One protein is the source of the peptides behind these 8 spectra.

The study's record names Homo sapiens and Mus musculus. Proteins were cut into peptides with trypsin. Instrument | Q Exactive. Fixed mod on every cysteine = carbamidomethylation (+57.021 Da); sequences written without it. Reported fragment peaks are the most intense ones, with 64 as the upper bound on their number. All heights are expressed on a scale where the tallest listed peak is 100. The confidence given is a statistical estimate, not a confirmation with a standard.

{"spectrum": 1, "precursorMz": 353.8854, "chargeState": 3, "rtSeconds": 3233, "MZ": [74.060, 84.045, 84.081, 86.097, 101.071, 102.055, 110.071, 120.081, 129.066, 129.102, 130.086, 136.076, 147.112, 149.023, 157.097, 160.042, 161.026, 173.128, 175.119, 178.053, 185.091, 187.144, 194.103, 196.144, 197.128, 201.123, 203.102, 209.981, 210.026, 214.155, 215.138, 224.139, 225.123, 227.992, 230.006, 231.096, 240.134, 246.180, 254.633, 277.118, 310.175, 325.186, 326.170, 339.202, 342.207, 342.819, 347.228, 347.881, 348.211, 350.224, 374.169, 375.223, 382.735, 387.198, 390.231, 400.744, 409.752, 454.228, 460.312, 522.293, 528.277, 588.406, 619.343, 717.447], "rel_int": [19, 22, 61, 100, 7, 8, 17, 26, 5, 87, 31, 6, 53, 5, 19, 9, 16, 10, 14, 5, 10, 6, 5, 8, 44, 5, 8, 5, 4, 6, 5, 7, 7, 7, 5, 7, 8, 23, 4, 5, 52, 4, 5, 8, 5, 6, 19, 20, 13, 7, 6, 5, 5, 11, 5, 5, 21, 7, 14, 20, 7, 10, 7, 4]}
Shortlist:
  QLTEKLTVK - 99%
Peaks accounted for: L/I immonium = 86.097 | y1-18 = 129.102 | K-17 immonium = 84.081 | y1 = 147.112 | y1-17 = 130.086 | y2 = 246.180 | E-18 immonium = 84.045 | y7^2 = 409.752 | prec-18^3 = 347.881 | y3 = 347.228 | y1^2 = 74.060 | y4 = 460.312 | prec-17^3 = 348.211 | y5 = 588.406 | E immonium = 102.055 | y6-18^2 = 350.224 | a1 = 101.071 | b2-17 = 225.123 | b4-18 = 454.228 | b2-18 = 224.139 | a2 = 214.155 | y7-18^2 = 400.744 | b3-17 = 326.170 | b3-18 = 325.186 | y6 = 717.447

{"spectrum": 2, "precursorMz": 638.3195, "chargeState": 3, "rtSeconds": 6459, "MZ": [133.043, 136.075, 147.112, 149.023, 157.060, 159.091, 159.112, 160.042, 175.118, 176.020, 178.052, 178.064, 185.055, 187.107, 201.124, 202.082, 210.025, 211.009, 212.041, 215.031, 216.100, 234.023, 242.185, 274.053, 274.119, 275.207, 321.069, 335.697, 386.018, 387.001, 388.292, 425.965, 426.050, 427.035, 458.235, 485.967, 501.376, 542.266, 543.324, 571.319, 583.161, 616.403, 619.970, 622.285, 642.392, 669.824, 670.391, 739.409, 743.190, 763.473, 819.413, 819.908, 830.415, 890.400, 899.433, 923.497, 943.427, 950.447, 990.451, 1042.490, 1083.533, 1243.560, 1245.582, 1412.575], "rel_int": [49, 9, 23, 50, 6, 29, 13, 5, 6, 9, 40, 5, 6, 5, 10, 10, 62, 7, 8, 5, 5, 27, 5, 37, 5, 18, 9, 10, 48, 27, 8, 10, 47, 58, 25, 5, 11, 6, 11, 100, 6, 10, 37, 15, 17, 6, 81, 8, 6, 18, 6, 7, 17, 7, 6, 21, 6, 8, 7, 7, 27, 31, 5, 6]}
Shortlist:
  RAETLVCCCFDLLKK - 99%
Peaks accounted for: b5 = 571.319 | b6 = 670.391 | C(cam) immonium = 133.043 | y9 = 1243.560 | y8 = 1083.533 | b4 = 458.235 | y1 = 147.112 | y7 = 923.497 | y6 = 763.473 | y2 = 275.207 | b7 = 830.415 | a6 = 642.392 | y9^2 = 622.285 | a5 = 543.324 | y4 = 501.376 | y5 = 616.403 | b6^2 = 335.697 | y3 = 388.292 | b8 = 990.451 | b11 = 1412.575 | int(CCFD) = 583.161 | y8^2 = 542.266

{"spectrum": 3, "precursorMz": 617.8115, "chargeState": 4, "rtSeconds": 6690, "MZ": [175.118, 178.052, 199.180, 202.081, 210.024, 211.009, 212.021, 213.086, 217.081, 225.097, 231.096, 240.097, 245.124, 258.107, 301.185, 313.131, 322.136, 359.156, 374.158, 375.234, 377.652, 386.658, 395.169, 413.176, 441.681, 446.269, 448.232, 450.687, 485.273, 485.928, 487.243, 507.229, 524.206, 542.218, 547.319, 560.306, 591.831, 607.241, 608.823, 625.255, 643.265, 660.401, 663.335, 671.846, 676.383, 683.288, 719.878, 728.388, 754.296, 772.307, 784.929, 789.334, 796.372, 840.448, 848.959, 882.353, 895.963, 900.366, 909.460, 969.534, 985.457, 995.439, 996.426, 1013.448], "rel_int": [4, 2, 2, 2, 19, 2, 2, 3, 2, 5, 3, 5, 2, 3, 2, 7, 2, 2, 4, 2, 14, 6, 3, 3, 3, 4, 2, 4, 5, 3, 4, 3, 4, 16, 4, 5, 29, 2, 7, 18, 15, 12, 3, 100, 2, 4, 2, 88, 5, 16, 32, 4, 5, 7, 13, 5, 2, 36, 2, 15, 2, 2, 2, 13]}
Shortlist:
  HSTSETEQLLCGRPPDLTALSR - 99%
Peaks accounted for: y12^2 = 671.846 | y13^2 = 728.388 | b8 = 900.366 | y14^2 = 784.929 | y11^2 = 591.831 | b6-18 = 625.255 | b7 = 772.307 | b5 = 542.218 | y9 = 969.534 | b6 = 643.265 | b7-18^2 = 377.652 | b9 = 1013.448 | y15^2 = 848.959 | y6 = 660.401 | b6-18^2 = 313.131 | y15-17^2 = 840.448 | b7^2 = 386.658 | y9^2 = 485.273 | b8-18 = 882.353 | b2 = 225.097 | int(EQ-18) = 240.097 | b7-18 = 754.296 | y1 = 175.118 | y4 = 446.269 | y5 = 547.319 | int(CGR) = 374.158 | b8^2 = 450.687 | b5-18 = 524.206 | int(LCGR) = 487.243 | int(PD) = 213.086 | b9^2 = 507.229 | y12-17^2 = 663.335 | int(ET) = 231.096 | int(EQ) = 258.107 | b4-18 = 395.169 | b8-18^2 = 441.681 | b4 = 413.176 | y13^3 = 485.928 | b9-18 = 995.439 | b9-17 = 996.426 | int(SE) = 217.081 | b6^2 = 322.136 | int(TEQ) = 359.156 | y3 = 375.234 | y2-17 = 245.124 | y13-17^2 = 719.878 | a9 = 985.457 | y12^3 = 448.232

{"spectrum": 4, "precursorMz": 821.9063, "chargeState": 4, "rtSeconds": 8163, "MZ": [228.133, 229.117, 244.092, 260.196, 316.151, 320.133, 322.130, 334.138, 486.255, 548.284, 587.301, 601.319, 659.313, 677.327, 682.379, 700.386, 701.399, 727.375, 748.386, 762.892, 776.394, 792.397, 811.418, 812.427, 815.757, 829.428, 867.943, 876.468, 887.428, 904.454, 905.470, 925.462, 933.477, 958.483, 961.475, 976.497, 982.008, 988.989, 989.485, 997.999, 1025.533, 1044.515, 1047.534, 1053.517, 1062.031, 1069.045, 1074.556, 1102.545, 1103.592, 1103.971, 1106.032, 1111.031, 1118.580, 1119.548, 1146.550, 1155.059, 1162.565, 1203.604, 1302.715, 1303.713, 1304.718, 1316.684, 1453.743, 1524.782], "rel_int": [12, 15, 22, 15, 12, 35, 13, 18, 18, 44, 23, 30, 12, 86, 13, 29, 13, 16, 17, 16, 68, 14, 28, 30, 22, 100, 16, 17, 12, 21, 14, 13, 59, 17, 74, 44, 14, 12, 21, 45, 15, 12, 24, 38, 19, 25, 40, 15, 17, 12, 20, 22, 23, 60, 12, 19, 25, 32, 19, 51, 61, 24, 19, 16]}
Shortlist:
  DLKETLEFADQENQVAHLELGQVECQLK - 99%
Peaks accounted for: b7 = 829.428 | y5 = 677.327 | y8 = 961.475 | y6 = 776.394 | y19^2 = 1119.548 | y16^2 = 933.477 | y17^2 = 997.999 | b8 = 976.497 | y4 = 548.284 | y9 = 1074.556 | y18-17^2 = 1053.517 | y10 = 1203.604 | y14^2 = 812.427 | b6 = 700.386 | b7-18 = 811.418 | b10 = 1162.565 | y11 = 1316.684 | b9 = 1047.534 | b5 = 587.301 | y19-17^2 = 1111.031 | int(DQ) = 244.092 | y17-17^2 = 989.485 | y7 = 904.454 | b19^2 = 1106.032 | y12 = 1453.743 | y18^2 = 1062.031 | y20^2 = 1155.059 | b4 = 486.255 | int(FAD) = 334.138 | b8-18 = 958.483 | y13 = 1524.782 | y15-17^2 = 867.943 | y12^2 = 727.375 | y13^2 = 762.892 | y2 = 260.196 | b2 = 229.117 | b6-18 = 682.379 | y20-17^2 = 1146.550 | y7-17 = 887.428 | y5-18 = 659.313 | y17-18^2 = 988.989 | int(QV) = 228.133

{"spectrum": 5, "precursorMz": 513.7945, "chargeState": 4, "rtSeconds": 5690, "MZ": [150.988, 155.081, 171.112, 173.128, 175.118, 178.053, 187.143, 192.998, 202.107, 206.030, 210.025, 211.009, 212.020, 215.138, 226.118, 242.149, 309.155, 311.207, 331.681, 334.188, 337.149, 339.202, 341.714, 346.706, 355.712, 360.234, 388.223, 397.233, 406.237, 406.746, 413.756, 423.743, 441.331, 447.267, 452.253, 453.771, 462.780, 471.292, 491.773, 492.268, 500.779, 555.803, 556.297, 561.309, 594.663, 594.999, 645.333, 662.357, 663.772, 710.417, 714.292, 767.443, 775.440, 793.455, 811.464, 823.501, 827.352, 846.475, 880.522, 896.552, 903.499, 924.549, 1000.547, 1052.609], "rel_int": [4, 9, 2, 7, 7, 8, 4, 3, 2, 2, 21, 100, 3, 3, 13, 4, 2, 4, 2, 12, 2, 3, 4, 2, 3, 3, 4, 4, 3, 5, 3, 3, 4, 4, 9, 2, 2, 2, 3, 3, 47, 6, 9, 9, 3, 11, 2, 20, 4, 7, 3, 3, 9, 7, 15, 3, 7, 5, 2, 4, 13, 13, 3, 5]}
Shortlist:
  TPLRELTLQPGALTNSGKR - 99%
Peaks accounted for: y10^2 = 500.779 | y6 = 662.357 | b7 = 811.464 | y9 = 903.499 | b8 = 924.549 | int(QP) = 226.118 | y10^3 = 334.188 | int(PG) = 155.081 | y5 = 561.309 | y9^2 = 452.253 | y7 = 775.440 | y11-17^2 = 556.297 | b7-18 = 793.455 | b6 = 710.417 | y1 = 175.118 | y11-18^2 = 555.803 | b9 = 1052.609 | y8 = 846.475 | int(LT-28) = 187.143 | y4 = 447.267 | y7^2 = 388.223 | a8 = 896.552 | int(LQ) = 242.149 | b7-18^2 = 397.233 | int(LT) = 215.138 | y10 = 1000.547 | y10-17^2 = 492.268 | b6^2 = 355.712 | b7^2 = 406.237 | int(LQP) = 339.202 | y8^2 = 423.743 | y10-18^2 = 491.773 | y3 = 360.234 | y6^2 = 331.681 | b8^2 = 462.780 | a2 = 171.112 | b8-18^2 = 453.771 | y6-17 = 645.333 | b6-18^2 = 346.706

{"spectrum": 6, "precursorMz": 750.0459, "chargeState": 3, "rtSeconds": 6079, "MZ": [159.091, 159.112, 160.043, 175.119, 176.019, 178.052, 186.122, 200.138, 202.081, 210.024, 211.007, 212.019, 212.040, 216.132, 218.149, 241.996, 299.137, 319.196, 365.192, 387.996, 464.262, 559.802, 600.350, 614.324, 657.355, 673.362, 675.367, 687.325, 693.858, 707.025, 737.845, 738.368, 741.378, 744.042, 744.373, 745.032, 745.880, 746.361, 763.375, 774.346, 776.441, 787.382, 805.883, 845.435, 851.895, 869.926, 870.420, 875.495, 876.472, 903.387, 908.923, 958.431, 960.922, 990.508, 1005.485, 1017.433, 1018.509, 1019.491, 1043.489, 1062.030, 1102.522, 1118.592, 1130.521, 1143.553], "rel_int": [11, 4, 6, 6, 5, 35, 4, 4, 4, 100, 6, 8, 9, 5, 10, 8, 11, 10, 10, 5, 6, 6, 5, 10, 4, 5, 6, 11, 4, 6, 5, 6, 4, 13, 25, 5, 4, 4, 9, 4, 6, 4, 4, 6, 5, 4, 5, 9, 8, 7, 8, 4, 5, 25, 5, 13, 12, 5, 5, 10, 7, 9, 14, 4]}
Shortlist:
  ERSLQCENLKDTVENLTAK - 99%
Peaks accounted for: y9 = 990.508 | prec-17^3 = 744.373 | b9 = 1130.521 | b8 = 1017.433 | prec-18^3 = 744.042 | b11^2 = 687.325 | y2 = 218.149 | y3 = 319.196 | b5 = 614.324 | y8 = 875.495 | y10 = 1118.592 | b15^2 = 908.923 | b7 = 903.387 | a9 = 1102.522 | y6 = 675.367 | y18^3 = 707.025 | y10^2 = 559.802 | b12^2 = 737.845 | b14^2 = 851.895 | y12^2 = 673.362 | a6 = 746.361 | b13^2 = 787.382 | b6 = 774.346 | y2-18 = 200.138 | y6-18 = 657.355

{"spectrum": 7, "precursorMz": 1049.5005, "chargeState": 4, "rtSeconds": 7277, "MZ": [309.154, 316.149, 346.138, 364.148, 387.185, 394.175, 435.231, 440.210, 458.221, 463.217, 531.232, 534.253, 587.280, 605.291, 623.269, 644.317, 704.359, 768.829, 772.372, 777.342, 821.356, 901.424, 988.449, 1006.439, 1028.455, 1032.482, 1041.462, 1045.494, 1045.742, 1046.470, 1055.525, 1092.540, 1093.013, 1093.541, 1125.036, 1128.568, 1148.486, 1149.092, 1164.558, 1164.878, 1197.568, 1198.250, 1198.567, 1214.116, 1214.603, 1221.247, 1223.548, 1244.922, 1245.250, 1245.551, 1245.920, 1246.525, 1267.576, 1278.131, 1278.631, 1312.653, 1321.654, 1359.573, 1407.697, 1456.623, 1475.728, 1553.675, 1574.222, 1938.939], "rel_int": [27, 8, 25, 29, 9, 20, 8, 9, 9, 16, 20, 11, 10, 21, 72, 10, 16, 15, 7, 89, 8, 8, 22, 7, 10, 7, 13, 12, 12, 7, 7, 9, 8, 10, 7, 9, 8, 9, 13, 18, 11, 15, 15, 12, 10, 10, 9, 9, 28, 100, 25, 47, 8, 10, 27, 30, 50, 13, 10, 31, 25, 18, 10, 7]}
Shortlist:
  FSEVAAVSEKPIFQESPSHLLEESPPNPCSEQLHCSK - 99%
Peaks accounted for: y13^2 = 777.342 | y10^2 = 623.269 | b24^2 = 1321.654 | y12 = 1456.623 | b24-18^2 = 1312.653 | b3 = 364.148 | y33^3 13C = 1245.250 | int(PPN) = 309.154 | b23^2 13C = 1278.631 | b27^2 = 1475.728 | b3-18 = 346.138 | y8 = 988.449 | b6 = 605.291 | y4 = 531.232 | y3 = 394.175 | y13 = 1553.675 | b4 = 463.217 | b7 = 704.359 | y13-17^2 = 768.829 | y11 = 1359.573 | y31^3 = 1197.568 | b5 = 534.253 | y27^2 = 1574.222 | y32^3 = 1221.247 | b23^2 = 1278.131 | y5 = 644.317 | b6-18 = 587.280 | b20^2 = 1092.540 | int(SEVA) = 387.185 | b21^2 = 1149.092 | int(SEQL) = 458.221 | y21^2 = 1223.548 | y33^3 = 1244.922 | int(PSHL) = 435.231 | y9 = 1148.486 | y7 = 901.424 | int(SEV) = 316.149 | y17^2 = 1006.439 | y6 = 772.372

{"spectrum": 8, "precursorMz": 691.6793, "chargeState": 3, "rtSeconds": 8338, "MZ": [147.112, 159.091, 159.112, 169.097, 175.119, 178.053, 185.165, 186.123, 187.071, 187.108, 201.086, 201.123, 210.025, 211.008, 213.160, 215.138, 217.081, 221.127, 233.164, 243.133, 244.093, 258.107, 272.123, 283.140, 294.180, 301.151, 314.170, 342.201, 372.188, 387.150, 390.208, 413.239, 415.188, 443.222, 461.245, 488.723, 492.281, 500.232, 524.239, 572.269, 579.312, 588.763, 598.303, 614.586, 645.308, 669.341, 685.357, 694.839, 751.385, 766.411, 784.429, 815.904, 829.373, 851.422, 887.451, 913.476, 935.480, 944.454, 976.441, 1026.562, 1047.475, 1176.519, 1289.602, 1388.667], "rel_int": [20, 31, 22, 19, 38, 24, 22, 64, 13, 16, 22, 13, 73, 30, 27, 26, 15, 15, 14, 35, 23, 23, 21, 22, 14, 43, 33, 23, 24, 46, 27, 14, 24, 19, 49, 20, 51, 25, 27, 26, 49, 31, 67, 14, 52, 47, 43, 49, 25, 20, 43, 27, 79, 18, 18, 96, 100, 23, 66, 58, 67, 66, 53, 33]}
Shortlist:
  GKDAAEIVLEAFCAHASQR - 99%
Peaks accounted for: y7 = 829.373 | y9 = 1047.475 | y5 = 598.303 | y10 = 1176.519 | y8 = 976.441 | b2 = 186.123 | y11 = 1289.602 | y11^2 = 645.308 | y12^2 = 694.839 | y4 = 461.245 | y6 = 669.341 | int(DAAE) = 387.150 | b7 = 685.357 | b3 = 301.151 | y1 = 175.119 | int(EI) = 243.133 | int(AEI) = 314.170 | y12 = 1388.667 | y10^2 = 588.763 | y14^2 = 815.904 | y3 = 390.208 | y9^2 = 524.239 | int(IV) = 213.160 | b6 = 572.269 | int(EI-28) = 215.138 | y13^2 = 751.385 | b4 = 372.188 | y7^2 = 415.188 | int(DAA) = 258.107 | int(EIV) = 342.201 | y17^2 = 944.454 | int(IV-28) = 185.165 | b3-18 = 283.140 | int(AE) = 201.086 | int(AAE) = 272.123 | y8^2 = 488.723 | b8-18 = 766.411 | b2-17 = 169.097 | b5 = 443.222 | y15^2 = 851.422 | int(AEIV) = 413.239 | int(DA) = 187.071

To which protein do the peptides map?
Sperm-associated antigen 5 (SPAG5, Q96R06, Homo sapiens).

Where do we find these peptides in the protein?
TPLRELTLQPGALTNSGKR (24-42), FSEVAAVSEKPIFQESPSHLLEESPPNPCSEQLHCSK (182-218), HSTSETEQLLCGRPPDLTALSR (410-431), RAETLVCCCFDLLKK (538-552), GKDAAEIVLEAFCAHASQR (577-595), QLTEKLTVK (664-672), DLKETLEFADQENQVAHLELGQVECQLK (798-825), ERSLQCENLKDTVENLTAK (833-851).

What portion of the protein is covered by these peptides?
Out of 1193 residues, 168; that is 14%.